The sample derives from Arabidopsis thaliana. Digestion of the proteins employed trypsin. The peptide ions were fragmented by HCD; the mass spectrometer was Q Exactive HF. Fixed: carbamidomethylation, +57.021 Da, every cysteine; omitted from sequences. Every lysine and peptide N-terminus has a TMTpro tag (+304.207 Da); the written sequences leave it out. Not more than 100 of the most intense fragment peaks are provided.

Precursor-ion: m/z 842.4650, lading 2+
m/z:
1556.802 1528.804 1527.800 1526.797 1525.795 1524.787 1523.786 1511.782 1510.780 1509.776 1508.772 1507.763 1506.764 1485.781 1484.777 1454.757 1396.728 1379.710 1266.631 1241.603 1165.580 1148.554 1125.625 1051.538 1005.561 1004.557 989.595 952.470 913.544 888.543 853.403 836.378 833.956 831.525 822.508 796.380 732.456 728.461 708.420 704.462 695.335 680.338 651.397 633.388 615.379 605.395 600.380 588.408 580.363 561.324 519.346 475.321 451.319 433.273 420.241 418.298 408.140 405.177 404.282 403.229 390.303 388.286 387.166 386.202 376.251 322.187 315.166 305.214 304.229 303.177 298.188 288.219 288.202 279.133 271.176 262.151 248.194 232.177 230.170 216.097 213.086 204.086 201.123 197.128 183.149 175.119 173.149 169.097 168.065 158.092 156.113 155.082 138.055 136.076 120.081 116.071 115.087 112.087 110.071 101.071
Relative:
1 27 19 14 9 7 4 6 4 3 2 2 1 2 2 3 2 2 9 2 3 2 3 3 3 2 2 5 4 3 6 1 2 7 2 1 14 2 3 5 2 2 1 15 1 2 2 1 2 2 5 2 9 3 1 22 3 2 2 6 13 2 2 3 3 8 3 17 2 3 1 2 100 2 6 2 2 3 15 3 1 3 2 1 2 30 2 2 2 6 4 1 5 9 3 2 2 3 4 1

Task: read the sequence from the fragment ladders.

Since the precursor at m/z 842.4650 has charge 2+, its neutral mass is 1682.915 Da.

y ladder, read from the C-terminal end, beginning with water plus a proton (19.018):
y1 175.119: +156.101 = R
y2 288.202: +113.083 = L/I
y3 403.229: +115.027 = D
y5 695.335: +292.106 = a gap (could be E + Y, in either order)
y6 796.380: +101.045 = T
y7 853.403: +57.023 = G
y8 952.470: +99.067 = V
y9 1051.538: +99.068 = V
y10 1165.580: +114.042 = N
y11 1266.631: +101.051 = T
Spacing between the final y ion and MH+: 417.29 = L/I with the terminal +304.21

b series (read from the N-terminus; start 1.007, a proton):
b1 418.298: +417.291 = L/I with the terminal +304.21
b2 519.346: +101.048 = T
b3 633.388: +114.042 = N
b4 732.456: +99.068 = V
b5 831.525: +99.069 = V
b6 888.543: +57.018 = G
b7 989.595: +101.052 = T
b 1396.728: +407.133 = a gap that this step does not resolve
Whole peptide (MH+, less water) minus the last b ion: 269.18 = a gap (could be L/I + R, in either order)

Combined: LTNVVGT[292.106 Da]DLR. These steps give only the mass of each gap. Leu and Ile weigh the same, so both are written L.

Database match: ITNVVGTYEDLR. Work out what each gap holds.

Gap 292.106 -> YE (292.106)
Peptide mass: 1682.916 Da (calculated).

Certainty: very high
Explained peaks:
- y2, 288.202
- y1, 175.119
- b1, 418.298
- cleaved tag, 305.214
- b3, 633.388
- b4, 732.456
- a1, 390.303
- imm(Y), 136.076
- y11, 1266.631
- b5, 831.525
- y2-NH3, 271.176
- y3, 403.229
- y7, 853.403
- y1-NH3, 158.092
- b2, 519.346
- y8, 952.470
- a4, 704.462
- TNV internal, 315.166
- y10, 1165.580
- imm(R-NH3), 112.087
- YED internal, 408.140
- b6, 888.543
- y9, 1051.538
- y3-NH3, 386.202
- TN internal, 216.097
- b10, 1396.728
- prec-NH3^2+, 833.956
- b10-NH3, 1379.710
- y5, 695.335
- a3, 605.395
- b7, 989.595
- y10-NH3, 1148.554
- y7-NH3, 836.378
- y6, 796.380
- b3-H2O, 615.379